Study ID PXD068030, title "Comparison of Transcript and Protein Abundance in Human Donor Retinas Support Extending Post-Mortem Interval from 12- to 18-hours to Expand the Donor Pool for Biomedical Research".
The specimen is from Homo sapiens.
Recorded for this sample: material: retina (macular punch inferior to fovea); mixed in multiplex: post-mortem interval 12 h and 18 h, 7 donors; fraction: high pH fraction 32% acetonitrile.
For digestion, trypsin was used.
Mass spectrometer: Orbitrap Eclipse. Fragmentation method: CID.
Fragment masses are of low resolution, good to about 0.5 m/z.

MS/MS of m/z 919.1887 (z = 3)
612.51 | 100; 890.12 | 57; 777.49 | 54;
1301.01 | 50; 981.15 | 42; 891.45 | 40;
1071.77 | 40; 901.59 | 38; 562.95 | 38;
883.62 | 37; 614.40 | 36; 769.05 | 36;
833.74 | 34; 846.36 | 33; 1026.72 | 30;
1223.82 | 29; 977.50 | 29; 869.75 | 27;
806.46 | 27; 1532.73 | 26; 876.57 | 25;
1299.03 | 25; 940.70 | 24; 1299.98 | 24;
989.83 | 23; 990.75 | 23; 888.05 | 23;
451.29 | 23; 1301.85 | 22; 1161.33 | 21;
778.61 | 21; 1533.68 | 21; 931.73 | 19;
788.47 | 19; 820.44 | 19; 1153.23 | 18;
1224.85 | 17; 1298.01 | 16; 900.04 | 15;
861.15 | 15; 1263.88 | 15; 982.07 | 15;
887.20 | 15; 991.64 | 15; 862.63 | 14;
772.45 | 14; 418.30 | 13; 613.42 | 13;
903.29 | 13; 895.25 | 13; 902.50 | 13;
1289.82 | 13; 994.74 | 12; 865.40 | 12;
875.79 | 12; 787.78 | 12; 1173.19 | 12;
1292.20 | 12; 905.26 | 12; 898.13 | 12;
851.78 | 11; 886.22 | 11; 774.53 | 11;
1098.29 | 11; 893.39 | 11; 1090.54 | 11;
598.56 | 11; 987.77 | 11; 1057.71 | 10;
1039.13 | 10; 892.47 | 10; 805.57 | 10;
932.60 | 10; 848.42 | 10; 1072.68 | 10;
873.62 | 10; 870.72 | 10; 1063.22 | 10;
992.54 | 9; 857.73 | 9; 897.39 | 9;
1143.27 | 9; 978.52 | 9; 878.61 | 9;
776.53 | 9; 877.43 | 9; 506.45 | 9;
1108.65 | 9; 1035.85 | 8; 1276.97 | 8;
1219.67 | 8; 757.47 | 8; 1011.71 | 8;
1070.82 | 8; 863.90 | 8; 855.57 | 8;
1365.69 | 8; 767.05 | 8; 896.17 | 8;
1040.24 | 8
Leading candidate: (+304.21)-K(+304.21)C(+57.02)NLVPTDEITVYYK(+304.21) (firm, 99%)
Mods: a TMTpro tag on the N-terminus, a TMTpro tag on K1, carbamidomethylation on C2 and a TMTpro tag on K15 | Calculated mass: 2754.5448 Da | Precursor mass error: -0.2 ppm | Matched intensity: 38% | Bond coverage: 10 of 14 | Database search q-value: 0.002 | Source protein: Isoleucine--tRNA ligase, cytoplasmic (IARS1, P41252) | Residues: 1000-1014 | Protein's organism: Homo sapiens | Residues the ladder does not order: K1-N3, P6-D8
Assignments:
* 451.29 = y1
* 614.40 = y2
* 777.49 = y3
* 876.57 = y4
* 977.50 = y5
* 1090.54 = y6
* 1219.67 = y7
* 767.05 = y10^2+
* 1011.71 = b3
* 506.45 = b3^2+
* 562.95 = b4^2+
* 1223.82 = b5
* 612.51 = b5^2+
* 769.05 = b8^2+
* 833.74 = b9^2+
* 890.12 = b10^2+
* 940.70 = b11^2+
* 1071.77 = b13^2+
* 1153.23 = b14^2+
* 863.90 = y12-H2O^2+
* 931.73 = b11-H2O^2+
* 981.15 = b12-H2O^2+
* 778.61 = y3 isotope
* 877.43 = y4 isotope
* 978.52 = y5 isotope
* 1224.85 = b5 isotope